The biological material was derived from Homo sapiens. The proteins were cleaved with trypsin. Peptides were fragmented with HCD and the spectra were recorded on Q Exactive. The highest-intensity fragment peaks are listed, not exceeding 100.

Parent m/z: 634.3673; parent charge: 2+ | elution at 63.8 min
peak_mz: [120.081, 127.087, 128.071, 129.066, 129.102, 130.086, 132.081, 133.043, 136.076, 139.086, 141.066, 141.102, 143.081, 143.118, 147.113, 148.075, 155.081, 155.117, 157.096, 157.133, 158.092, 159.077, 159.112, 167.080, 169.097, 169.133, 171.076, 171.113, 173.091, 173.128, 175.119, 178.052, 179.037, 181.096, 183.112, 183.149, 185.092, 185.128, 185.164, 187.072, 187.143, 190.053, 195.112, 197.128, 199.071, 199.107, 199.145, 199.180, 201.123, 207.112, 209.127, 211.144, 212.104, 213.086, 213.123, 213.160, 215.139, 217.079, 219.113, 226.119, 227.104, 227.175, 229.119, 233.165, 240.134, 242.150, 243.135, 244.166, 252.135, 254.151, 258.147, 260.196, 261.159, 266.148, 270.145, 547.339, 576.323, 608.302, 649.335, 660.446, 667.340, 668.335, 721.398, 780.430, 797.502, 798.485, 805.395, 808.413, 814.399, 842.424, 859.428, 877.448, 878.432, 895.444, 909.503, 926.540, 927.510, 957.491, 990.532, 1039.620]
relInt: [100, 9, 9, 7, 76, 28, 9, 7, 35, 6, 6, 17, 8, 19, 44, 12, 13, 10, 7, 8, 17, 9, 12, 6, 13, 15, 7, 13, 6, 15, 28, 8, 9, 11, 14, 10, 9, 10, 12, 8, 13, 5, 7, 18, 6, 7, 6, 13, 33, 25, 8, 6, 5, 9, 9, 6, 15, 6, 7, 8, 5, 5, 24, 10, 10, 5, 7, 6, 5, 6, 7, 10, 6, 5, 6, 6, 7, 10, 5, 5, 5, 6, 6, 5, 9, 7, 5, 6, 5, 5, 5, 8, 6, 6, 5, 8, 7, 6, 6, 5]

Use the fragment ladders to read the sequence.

Neutral precursor mass: 1266.720 Da, from m/z 634.3673 at charge 2+.

y ladder as read from the C-terminus, with water plus a proton (19.018) as the base:
y1 147.113: +128.095 = K
y2 260.196: +113.083 = L/I
y 547.339: +287.143 = a gap, perhaps M + R, or T + W
y 797.502: +250.163 = unidentified residues
y 926.540: +129.038 = E
y 1039.620: +113.080 = L/I
Taking the last y ion from MH+ leaves 228.11 = a gap, perhaps D + L/I, or E + V, or M + P

b series from the N-terminal end, starting value H+ (1.007):
b2 229.119: +228.112 = a gap, perhaps D + L/I, or E + V, or M + P
b 608.302: +379.183 = unidentified residues
b 721.398: +113.096 = L/I
b 808.413: +87.015 = S
b 895.444: +87.031 = S
MH+ minus water minus the last b ion: 354.27 = unidentified residues

Between the cleavages of b 608.302 and y 797.502, by the precursor mass: 137.07 = H
Between the cleavages of b 895.444 and y 260.196, by the precursor mass: 113.09 = L/I

Sequence with mass gaps: <228.112>LEHLSSLLK. I and L are not distinguished.

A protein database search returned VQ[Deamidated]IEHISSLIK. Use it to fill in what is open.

The gap of 228.112 is VQ[Deamidated], calculated 228.111.
Total: 1266.718 Da calculated, 1266.720 Da from the precursor.

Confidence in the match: almost certain, 99%
Fragment ions:
m/z 147.11: y1+
m/z 260.20: y2+
m/z 547.34: y5+
m/z 660.45: y6+
m/z 797.50: y7+
m/z 926.54: y8+
m/z 1039.62: y9+
m/z 229.12: b2+
m/z 608.30: b5+
m/z 721.40: b6+
m/z 808.41: b7+
m/z 895.44: b8+
m/z 129.10: y1-H2O+
m/z 130.09: y1-NH3+
m/z 780.43: y7-NH3+
m/z 909.50: y8-NH3+
m/z 576.32: y10-NH3++
m/z 877.45: b8-H2O+
m/z 878.43: b8-NH3+
m/z 990.53: b9-H2O+
m/z 201.12: a2+